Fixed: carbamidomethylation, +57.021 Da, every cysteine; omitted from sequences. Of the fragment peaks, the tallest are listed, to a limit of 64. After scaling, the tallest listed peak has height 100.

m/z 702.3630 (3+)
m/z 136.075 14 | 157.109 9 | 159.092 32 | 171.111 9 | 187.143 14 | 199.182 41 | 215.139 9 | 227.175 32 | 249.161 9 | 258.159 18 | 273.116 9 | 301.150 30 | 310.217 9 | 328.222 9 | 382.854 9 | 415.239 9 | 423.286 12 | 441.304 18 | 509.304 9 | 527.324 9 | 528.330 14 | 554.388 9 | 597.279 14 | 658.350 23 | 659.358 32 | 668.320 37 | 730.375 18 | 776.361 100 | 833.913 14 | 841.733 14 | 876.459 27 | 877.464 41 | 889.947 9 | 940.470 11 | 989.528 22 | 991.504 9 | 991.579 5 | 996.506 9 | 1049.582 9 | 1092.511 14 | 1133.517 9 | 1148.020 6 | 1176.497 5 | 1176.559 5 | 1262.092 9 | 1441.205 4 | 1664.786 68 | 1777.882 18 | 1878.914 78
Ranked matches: {"IITLISEAAPEDRADTAYR": 0.90}
Mods: none; Monoisotopic mass: 2104.0800 Da; Error: -6.1 ppm; Precursor neutral mass: 2104.067 Da; Order not fixed by the main ion series: S6-E7, P10-R19
Peaks accounted for: 136.075 [Y immonium] | 157.109 [y(1)-H2O+] | 187.143 [internal-IT-CO] | 199.182 [a(2)+] | 215.139 [internal-IT] | 227.175 [b(2)+] | 310.217 [b(3)-H2O+] | 328.222 [b(3)+] | 441.304 [b(4)+] | 554.388 [b(5)+] | 597.279 [y(10)++] | 668.320 [y(12)++] | 776.361 [y(14)++] | 991.579 [b(10)-H2O+] | 996.506 [y(18)++] | 1664.786 [y(15)+] | 1777.882 [y(16)+] | 1878.914 [y(17)+]

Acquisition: Cleaved with trypsin. MS used: TripleTOF 6600+.